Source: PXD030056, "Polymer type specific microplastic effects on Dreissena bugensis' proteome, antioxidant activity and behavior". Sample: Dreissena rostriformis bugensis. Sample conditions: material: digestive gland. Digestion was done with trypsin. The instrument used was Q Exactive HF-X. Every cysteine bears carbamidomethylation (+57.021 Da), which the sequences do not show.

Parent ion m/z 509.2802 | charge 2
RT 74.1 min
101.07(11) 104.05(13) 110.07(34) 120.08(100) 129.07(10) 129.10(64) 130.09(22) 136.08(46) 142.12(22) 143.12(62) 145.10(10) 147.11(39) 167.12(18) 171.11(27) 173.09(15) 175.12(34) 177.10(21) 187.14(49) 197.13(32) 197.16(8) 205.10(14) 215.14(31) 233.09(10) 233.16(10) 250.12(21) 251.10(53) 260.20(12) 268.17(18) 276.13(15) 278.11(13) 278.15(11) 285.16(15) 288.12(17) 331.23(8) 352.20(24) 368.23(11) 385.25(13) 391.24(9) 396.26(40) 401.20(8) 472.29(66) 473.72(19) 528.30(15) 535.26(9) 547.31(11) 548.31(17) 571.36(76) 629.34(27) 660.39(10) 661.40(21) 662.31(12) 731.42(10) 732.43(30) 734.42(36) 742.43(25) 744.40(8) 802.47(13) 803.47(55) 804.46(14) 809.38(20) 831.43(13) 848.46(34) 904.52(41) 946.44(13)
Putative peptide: AGFLTHLMK
Certainty: fairly confident
Modifications: none | Chemical formula: C47H76N12O11S | Theoretical neutral mass: 1016.5477 Da | Mass error: -1.8 ppm | Matched intensity: 27% | Backbone bonds with an ion: 7 of 8 | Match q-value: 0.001 | Source protein: Small ribosomal subunit protein eS17 (DPMN_113043, A0A9D4QQB1) | Residues: 51-59 | Observed mass: 1016.546 Da | Specificity: one end was not made by the enzyme | Order not fixed by the main ion series: A1-G2
Peak assignments:
120.08	F immonium
129.10	y1-H2O
147.11	y1
110.07	H immonium
629.34	y5
742.43	y6
352.20	internal LTH
130.09	y1-NH3
276.13	b3
528.30	y4
104.05	M immonium
101.07	a2
278.15	y2
129.07	b2
391.24	y3